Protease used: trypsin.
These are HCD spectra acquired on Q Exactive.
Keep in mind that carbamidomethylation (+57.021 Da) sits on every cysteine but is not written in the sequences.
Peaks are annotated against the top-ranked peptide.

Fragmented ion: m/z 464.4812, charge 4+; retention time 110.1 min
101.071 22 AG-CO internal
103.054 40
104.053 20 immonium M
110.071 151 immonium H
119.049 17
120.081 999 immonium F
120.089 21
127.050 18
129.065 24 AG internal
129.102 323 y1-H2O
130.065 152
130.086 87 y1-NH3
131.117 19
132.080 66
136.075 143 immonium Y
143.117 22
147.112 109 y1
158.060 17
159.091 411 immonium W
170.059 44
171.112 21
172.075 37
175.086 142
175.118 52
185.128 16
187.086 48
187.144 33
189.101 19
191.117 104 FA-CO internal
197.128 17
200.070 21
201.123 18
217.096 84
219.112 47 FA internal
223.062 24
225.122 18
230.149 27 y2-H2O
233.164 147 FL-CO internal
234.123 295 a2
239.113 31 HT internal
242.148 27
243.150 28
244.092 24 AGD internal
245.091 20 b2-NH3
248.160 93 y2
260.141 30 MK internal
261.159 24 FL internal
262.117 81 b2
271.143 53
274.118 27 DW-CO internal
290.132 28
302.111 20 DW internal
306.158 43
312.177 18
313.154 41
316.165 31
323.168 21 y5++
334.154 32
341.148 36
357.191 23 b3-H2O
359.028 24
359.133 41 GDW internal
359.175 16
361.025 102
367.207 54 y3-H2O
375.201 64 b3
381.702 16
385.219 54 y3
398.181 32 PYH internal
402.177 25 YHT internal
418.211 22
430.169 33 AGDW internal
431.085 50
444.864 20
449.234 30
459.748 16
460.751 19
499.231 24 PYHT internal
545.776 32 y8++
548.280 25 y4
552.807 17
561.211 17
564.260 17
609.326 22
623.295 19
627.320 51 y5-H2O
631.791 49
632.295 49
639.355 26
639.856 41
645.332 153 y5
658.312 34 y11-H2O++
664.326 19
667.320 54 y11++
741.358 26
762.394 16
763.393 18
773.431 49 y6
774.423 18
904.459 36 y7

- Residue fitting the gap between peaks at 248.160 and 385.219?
  The spacing comes out at 137.059. That corresponds to histidine (H), residue mass 137.059.

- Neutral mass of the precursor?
  1853.896 Da, i.e. (m/z − 1.00728) × 4.

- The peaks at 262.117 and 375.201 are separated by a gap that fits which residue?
  The gap comes to 113.084. The residue that fits is leucine or isoleucine (L/I), residue mass 113.084.

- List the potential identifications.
  #1 NFLFAGDWMKPYHTK (prob. 99%)

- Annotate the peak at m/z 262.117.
  Peak at m/z 262.117, assigned b2: the first 2 residues (NF), charge 1+.

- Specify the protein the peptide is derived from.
  Carboxypeptidase (DASC09_019470, A0AAV5QJ30, Saccharomycopsis crataegensis), residues 430 to 444.

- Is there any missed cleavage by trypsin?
  None present.

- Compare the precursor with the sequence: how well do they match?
  Taking 464.4804 as the calculated m/z, the error equals +1.8 ppm.